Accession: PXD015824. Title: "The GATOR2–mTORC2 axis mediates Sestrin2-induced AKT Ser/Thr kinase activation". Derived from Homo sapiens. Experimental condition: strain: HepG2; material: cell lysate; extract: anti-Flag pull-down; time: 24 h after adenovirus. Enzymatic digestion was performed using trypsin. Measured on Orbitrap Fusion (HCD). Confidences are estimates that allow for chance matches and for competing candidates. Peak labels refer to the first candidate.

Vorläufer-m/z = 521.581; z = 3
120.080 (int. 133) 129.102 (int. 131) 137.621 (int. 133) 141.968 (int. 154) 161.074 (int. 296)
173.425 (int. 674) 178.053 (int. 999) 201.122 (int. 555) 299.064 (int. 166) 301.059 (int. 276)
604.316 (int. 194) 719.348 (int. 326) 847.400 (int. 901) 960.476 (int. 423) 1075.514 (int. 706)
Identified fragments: 161.074: a(2), 604.316: y(4), 719.348: y(5), 847.400: y(6), 960.476: y(7), 1075.514: y(8)
Possible peptides: {"GMADIDIQDDKWR": "90%"}
Mods: none | Explained intensity: 47% | Bond coverage: 5 of 12 | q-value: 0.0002 | Protein match: Rho GTPase-activating protein 21 (ARHGAP21, Q5T5U3) | Residues: 1202-1214 | Organism: Homo sapiens